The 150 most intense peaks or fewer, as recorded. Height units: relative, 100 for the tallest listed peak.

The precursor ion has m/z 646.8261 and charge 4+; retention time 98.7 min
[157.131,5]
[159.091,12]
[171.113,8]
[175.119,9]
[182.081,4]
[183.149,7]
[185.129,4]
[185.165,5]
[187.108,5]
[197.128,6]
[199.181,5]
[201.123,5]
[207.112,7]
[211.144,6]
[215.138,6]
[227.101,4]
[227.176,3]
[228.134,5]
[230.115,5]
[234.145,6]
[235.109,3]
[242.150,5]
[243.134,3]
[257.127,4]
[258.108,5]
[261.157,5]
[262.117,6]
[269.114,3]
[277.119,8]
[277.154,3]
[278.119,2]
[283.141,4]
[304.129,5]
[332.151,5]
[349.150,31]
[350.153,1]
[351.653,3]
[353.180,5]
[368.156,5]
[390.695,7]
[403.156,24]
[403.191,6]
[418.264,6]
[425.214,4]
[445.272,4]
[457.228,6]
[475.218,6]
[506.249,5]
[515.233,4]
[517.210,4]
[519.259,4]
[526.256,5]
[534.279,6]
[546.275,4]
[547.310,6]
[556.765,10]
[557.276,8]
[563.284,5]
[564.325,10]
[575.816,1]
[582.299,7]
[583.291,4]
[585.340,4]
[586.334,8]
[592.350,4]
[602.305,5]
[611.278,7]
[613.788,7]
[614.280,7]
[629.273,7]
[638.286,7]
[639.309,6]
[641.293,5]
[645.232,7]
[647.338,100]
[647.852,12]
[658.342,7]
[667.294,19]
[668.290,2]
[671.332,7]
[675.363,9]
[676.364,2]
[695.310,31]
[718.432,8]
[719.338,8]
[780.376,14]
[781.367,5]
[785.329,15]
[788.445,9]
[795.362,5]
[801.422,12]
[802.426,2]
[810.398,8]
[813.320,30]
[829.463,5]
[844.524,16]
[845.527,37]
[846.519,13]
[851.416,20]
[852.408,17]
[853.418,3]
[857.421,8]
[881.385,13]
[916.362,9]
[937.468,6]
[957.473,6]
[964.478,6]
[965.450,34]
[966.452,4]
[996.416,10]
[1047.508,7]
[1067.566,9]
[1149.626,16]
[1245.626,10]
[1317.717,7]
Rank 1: [+57.0215]-HHATYIANFNIAEEQLQEAISK, probability 30% or HH[+57.0215]ATYIANFNIAEEQLQEAISK, probability 25% or H[+57.0215]HATYIANFNIAEEQLQEAISK, probability 20% or something unlisted, probability 25%
Same sequence; the site is what is uncertain.
Observed mass: 2583.275 Da
Annotated peaks for the leading candidate: {"201.123": "y4-NH3++", "234.145": "y2+", "332.151": "b2+", "390.695": "b6++", "403.191": "b3+", "418.264": "y4+", "547.310": "y5+", "556.765": "b9++", "613.788": "b10++", "658.342": "y6-NH3+", "667.294": "b5+", "675.363": "y6+", "676.364": "y6+ iso1", "780.376": "b6+", "788.445": "y7+", "801.422": "y14-H2O++", "851.416": "b7+", "937.468": "a8+", "965.450": "b8+", "966.452": "b8+ iso1", "1245.626": "y11+"}

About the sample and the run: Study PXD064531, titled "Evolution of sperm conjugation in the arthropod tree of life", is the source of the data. Protein cleavage by trypsin. Instrument for these spectra: Orbitrap Fusion Lumos.